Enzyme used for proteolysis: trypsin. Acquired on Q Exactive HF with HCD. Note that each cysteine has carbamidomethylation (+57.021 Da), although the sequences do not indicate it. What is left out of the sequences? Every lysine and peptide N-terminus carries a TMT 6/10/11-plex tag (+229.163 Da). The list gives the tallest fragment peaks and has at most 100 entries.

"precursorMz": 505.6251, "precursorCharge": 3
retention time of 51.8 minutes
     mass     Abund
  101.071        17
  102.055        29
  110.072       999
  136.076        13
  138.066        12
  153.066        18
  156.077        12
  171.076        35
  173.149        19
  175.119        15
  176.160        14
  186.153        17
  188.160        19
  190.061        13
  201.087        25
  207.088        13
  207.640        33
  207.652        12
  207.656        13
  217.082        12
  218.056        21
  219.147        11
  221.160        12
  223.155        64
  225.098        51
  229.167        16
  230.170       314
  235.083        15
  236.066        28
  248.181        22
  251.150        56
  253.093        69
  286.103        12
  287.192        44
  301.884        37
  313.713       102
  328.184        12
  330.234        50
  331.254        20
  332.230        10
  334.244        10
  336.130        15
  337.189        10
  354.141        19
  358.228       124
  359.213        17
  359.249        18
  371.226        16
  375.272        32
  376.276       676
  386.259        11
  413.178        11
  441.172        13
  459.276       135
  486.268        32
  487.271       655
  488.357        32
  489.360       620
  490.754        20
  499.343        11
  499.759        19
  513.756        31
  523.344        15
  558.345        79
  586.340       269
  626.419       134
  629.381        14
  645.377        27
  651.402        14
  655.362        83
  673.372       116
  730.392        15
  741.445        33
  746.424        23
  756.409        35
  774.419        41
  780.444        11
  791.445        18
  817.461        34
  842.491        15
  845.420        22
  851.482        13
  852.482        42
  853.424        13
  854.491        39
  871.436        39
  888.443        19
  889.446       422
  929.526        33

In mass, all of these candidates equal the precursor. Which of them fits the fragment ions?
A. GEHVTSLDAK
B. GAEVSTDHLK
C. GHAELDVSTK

Which one? B, GAEVSTDHLK.

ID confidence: confident
Peak identities:
376.276: y_1
489.360: y_2
626.419: y_3
313.713: y_3++
741.445: y_4
371.226: y_4++
842.491: y_5
929.526: y_6
287.192: b_1
358.228: b_2
487.271: b_3
586.340: b_4
673.372: b_5
774.419: b_6
889.446: b_7
513.756: b_8++
359.249: y_1-NH3
655.362: b_5-H2O
756.409: b_6-H2O
871.436: b_7-H2O
330.234: a_2
459.276: a_3
558.345: a_4
645.377: a_5
746.424: a_6
201.087: internal AE
217.082: internal TD
223.155: internal HL-CO
225.098: internal DH-CO
251.150: internal HL
253.093: internal DH
336.130: internal TDH-H2O
354.141: internal TDH
441.172: internal STDH
102.055: immonium E
110.072: immonium H
230.170: cleaved tag